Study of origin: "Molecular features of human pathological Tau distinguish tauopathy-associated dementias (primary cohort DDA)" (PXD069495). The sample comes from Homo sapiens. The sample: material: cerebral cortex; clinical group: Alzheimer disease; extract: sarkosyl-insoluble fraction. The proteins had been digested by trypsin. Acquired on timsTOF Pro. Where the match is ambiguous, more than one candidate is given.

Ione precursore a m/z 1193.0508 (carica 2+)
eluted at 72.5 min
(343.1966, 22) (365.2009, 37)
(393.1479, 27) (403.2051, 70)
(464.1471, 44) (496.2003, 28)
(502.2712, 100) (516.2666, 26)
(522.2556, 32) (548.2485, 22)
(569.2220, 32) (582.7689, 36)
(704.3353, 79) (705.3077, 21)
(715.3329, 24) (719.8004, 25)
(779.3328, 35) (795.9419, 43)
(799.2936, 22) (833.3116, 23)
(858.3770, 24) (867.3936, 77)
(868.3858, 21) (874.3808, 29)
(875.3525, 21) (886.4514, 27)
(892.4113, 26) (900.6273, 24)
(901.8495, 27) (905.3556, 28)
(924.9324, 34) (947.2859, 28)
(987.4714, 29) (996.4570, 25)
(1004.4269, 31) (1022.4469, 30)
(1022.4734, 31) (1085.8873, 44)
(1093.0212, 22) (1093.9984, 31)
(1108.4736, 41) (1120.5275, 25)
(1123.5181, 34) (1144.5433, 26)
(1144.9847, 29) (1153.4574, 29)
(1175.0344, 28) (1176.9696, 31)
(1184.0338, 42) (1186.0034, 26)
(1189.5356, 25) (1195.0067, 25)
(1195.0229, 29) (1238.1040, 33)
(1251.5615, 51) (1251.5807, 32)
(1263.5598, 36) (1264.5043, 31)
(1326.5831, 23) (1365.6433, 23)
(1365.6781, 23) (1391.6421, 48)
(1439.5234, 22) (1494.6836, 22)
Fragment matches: 403.2051 (y3); 502.2712 (y4); 548.2485 (int. QQQY); 704.3353 (y6); 779.3328 (b7); 867.3936 (y7); 874.3808 (b8-H2O); 892.4113 (b8); 1004.4269 (b9-NH3); 1123.5181 (y9); 1184.0338 (p-H2O++); 1251.5807 (y10)
Hits:
- VATDYDNIEIQQQYSDVNNR, 0.85
Mods: none
Precursor error: -0.4 ppm
Share of listed intensity explained: 28%
Cleavages seen: 8 of 19
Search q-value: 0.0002
Species: Homo sapiens
Neutral mass: 2384.087 Da
Cleavage: one end was not made by the enzyme
Order taken from the database: V1-N7, E9-I10, S15-D16, N18-R20